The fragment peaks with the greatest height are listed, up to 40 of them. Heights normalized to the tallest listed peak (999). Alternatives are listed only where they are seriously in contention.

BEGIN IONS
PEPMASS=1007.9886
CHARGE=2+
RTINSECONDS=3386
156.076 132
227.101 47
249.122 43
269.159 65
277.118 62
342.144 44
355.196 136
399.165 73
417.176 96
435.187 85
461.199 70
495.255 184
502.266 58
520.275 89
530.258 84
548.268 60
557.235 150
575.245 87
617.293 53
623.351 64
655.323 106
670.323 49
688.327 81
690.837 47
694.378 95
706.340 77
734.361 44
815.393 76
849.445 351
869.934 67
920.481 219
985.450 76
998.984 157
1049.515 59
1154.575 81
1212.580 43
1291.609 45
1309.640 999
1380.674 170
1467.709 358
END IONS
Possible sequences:
1. EFTGISAPYEAPEKPELH - likely
2. EFTGISAPYEAPEKPEIH - unlikely
The sequence fits with Ile and with Leu.
Explained peaks under the best match: 156.076 y1, 227.101 PE internal, 249.122 a2, 269.159 y2, 277.118 b2, 355.196 PEK internal, 417.176 b4-H2O, 435.187 b4, 461.199 APYE internal, 495.255 y4, 520.275 a5, 530.258 b5-H2O, 548.268 b5, 617.293 b6-H2O, 623.351 y5, 655.323 y11^2, 688.327 b7-H2O, 690.837 y12^2, 694.378 PEKPEL internal, 706.340 b7, 734.361 y13^2, 849.445 y7, 869.934 y16^2, 920.481 y8, 998.984 prec-H2O^2, 1049.515 y9, 1212.580 y10, 1309.640 y11, 1380.674 y12, 1467.709 y13

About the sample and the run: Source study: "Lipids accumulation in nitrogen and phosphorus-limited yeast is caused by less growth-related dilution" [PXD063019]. Species in the dataset: Yarrowia lipolytica and Rhodotorula toruloides. Conditions of this sample: strain: IFO0880; material: cells; method: label-free data-dependent acquisition, Orbitrap Fusion Lumos. Protein digestion was performed with trypsin. Precursor fragmentation: HCD.